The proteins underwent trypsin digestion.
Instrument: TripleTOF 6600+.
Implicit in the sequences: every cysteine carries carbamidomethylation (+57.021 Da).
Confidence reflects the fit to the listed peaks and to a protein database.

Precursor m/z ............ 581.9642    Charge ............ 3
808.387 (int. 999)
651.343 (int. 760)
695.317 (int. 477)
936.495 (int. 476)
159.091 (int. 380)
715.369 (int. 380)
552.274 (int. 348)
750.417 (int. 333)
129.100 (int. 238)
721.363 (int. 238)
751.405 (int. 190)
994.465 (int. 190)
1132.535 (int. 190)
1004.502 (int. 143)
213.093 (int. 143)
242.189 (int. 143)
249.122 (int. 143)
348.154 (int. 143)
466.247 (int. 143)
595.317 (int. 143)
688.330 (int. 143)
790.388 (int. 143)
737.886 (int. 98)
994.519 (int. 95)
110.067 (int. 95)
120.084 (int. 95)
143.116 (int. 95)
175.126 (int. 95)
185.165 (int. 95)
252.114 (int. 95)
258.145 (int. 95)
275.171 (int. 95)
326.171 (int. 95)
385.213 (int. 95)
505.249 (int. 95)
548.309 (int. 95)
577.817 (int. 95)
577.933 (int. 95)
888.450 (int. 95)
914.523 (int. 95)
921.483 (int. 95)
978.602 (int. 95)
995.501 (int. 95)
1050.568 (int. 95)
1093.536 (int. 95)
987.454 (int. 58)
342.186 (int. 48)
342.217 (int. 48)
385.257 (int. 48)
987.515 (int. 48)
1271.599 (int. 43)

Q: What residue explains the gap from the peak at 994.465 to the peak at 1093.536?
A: Observed 99.071, residue mass 99.068, matched to valine (V).

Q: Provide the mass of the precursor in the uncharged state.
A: First m/z − 1.00728, then × 3: 1742.871 Da.

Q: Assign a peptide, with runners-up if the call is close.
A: HNTINDLWVVYNQK, probability 0.99

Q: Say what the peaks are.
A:
129.100  y_1-H2O
159.091  immonium W
258.145  y_2-NH3
275.171  y_2
326.171  y_5++
348.154  b_6++
466.247  b_4
552.274  y_4
651.343  y_5
695.317  b_6
737.886  y_12-H2O++
750.417  y_6
790.388  b_7-H2O
808.387  b_7
936.495  y_7
994.465  b_8
1093.536  b_9

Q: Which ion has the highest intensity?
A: The peak at m/z 808.387 is b_7: the first 7 residues (HNTINDL), charge 1+.

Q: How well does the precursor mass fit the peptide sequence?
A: Calculated m/z 581.9653 implies an error of -1.9 ppm.